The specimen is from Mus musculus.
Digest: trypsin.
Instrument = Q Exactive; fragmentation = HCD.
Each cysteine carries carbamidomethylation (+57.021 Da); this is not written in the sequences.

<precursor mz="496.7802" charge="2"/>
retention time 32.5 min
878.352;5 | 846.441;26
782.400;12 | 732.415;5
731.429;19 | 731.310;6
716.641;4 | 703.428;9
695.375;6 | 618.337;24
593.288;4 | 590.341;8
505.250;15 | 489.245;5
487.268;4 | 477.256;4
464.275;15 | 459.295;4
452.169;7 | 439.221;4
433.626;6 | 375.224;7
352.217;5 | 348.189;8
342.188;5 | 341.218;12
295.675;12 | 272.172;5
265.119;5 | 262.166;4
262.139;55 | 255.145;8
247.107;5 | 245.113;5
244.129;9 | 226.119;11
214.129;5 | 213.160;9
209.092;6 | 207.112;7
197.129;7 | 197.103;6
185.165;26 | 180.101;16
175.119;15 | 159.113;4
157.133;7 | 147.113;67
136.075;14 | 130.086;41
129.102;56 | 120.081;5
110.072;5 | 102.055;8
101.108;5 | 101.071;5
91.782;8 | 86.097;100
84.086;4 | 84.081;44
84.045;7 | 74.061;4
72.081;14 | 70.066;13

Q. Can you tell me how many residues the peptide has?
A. 8 residues long.

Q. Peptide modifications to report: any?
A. No, none to report.

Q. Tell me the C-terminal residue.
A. Residue: lysine (K).

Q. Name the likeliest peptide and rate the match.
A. GRQYLLDK 99%

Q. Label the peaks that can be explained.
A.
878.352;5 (n/a) | 846.441;26 (b7)
782.400;12 (n/a) | 732.415;5 (n/a)
731.429;19 (n/a) | 731.310;6 (n/a)
716.641;4 (n/a) | 703.428;9 (n/a)
695.375;6 (n/a) | 618.337;24 (b5)
593.288;4 (n/a) | 590.341;8 (a5)
505.250;15 (b4) | 489.245;5 (n/a)
487.268;4 (n/a) | 477.256;4 (a4)
464.275;15 (n/a) | 459.295;4 (n/a)
452.169;7 (n/a) | 439.221;4 (n/a)
433.626;6 (n/a) | 375.224;7 (y3)
352.217;5 (n/a) | 348.189;8 (n/a)
342.188;5 (b3) | 341.218;12 (n/a)
295.675;12 (n/a) | 272.172;5 (n/a)
265.119;5 (n/a) | 262.166;4 (n/a)
262.139;55 (y2) | 255.145;8 (n/a)
247.107;5 (n/a) | 245.113;5 (y2-NH3)
244.129;9 (y2-H2O) | 226.119;11 (n/a)
214.129;5 (b2) | 213.160;9 (n/a)
209.092;6 (n/a) | 207.112;7 (n/a)
197.129;7 (n/a) | 197.103;6 (b2-NH3)
185.165;26 (n/a) | 180.101;16 (n/a)
175.119;15 (n/a) | 159.113;4 (n/a)
157.133;7 (n/a) | 147.113;67 (y1)
136.075;14 (Imm-Y) | 130.086;41 (y1-NH3)
129.102;56 (y1-H2O) | 120.081;5 (n/a)
110.072;5 (n/a) | 102.055;8 (n/a)
101.108;5 (Imm-K) | 101.071;5 (Imm-Q)
91.782;8 (n/a) | 86.097;100 (Imm-L/I)
84.086;4 (n/a) | 84.081;44 (Imm-K-NH3)
84.045;7 (Imm-Q-NH3) | 74.061;4 (n/a)
72.081;14 (n/a) | 70.066;13 (n/a)

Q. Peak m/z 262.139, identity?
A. m/z 262.139: y2, the last 2 residues (DK), charge 1+.

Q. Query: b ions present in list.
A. b2, b3, b4, b5 and b7.

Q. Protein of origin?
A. Gamma-crystallin S (Crygs, O35486), residues 147 to 154.

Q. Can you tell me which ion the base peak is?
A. m/z 86.097 corresponds to Imm-L/I, i.e. the immonium ion of leucine or isoleucine.